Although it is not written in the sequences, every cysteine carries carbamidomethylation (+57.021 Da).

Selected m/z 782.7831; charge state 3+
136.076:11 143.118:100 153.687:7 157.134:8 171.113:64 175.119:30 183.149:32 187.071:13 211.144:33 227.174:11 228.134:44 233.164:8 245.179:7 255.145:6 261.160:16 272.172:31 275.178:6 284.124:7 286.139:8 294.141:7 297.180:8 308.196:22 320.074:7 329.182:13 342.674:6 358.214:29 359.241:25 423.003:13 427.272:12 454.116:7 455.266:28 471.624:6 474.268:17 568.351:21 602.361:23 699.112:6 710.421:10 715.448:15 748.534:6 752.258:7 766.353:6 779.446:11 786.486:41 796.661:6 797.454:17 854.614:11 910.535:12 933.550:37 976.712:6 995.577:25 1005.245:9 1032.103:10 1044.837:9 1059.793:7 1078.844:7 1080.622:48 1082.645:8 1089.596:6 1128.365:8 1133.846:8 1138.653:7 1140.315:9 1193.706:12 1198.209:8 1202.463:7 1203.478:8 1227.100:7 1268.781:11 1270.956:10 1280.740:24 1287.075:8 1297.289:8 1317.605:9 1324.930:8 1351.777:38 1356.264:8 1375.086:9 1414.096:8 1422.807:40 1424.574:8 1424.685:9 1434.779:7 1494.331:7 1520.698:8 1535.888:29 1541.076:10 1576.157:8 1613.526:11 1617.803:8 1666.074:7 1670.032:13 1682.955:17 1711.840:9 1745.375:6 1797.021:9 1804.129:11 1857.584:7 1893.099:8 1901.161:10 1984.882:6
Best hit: AVGEPPLFLAASIFFAIKDAIR - 99%
Mods: none
Elemental formula: C113H176N26O28
Monoisotopic mass: 2345.3147 Da
Error: +5.4 ppm
Matched intensity: 58%
Bond coverage: 18 of 21
Source protein: Xanthine dehydrogenase/oxidase (XDH, P47989)
Residues: 1259-1280
Protein's organism: Homo sapiens
Residues the ladder does not order: A1-V2, P6-L7, A20-I21
Fragment ions:
143.118: a2+
171.113: b2+
175.119: y1+
183.149: internal-PL-CO
187.071: internal-GE
211.144: internal-PL
228.134: b3+
233.164: internal-LF-CO
261.160: internal-LF
284.124: internal-GEP
286.139: internal-VGE
308.196: internal-PPL
358.214: internal-PLF
359.241: y3+
455.266: internal-PPLF
474.268: y4+
568.351: internal-PPLFL
602.361: y5+
715.448: y6+
786.486: y7+
933.550: y8+
995.577: y18++
1080.622: y9+
1193.706: y10+
1280.740: y11+
1351.777: y12+
1422.807: y13+
1535.888: y14+
1682.955: y15+
1893.099: y17+

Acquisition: The origin of the sample is Homo sapiens. Sample details: clinical group: histologically normal; time: fetal; material: gut; extract: SDS-PAGE gel protein fractionation; method: gel fractionation, LTQ Orbitrap Velos; fraction: 04. Protein cleavage by trypsin. Fragmentation by HCD.